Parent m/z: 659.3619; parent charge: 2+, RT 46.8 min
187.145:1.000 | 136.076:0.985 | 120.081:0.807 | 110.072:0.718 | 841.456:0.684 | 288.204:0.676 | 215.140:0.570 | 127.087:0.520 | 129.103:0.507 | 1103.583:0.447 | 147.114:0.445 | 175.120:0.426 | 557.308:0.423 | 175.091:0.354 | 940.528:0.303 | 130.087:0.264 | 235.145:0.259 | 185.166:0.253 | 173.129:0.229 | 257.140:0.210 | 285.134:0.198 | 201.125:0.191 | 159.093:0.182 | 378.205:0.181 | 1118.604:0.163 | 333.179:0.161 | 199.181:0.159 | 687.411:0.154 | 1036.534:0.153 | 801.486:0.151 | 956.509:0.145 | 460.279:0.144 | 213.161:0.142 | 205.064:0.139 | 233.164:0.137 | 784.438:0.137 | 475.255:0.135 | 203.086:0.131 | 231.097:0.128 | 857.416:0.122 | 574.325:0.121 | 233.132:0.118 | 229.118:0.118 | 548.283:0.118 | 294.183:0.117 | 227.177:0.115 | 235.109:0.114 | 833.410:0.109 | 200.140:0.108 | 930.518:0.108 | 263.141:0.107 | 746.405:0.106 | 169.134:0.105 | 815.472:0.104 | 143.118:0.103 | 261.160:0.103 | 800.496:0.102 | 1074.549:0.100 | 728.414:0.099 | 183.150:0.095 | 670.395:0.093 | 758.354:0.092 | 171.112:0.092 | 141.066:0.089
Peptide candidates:
1. TIYVGNLPGDIR | 75%
2. TLYVGNLPGDIR | 20%
Leucine and isoleucine cannot be told apart here.
Observed mass: 1316.709 Da
Ion assignments (first sequence):
a2: 187.145
imm Y: 136.076
y8: 841.456
y2: 288.204
b2: 215.140
y10: 1103.583
y1: 175.120
y5: 557.308
y9: 940.528
b3: 378.205
y7: 784.438
y6: 670.395

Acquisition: The digest was prepared with trypsin. Spectra were acquired by HCD fragmentation.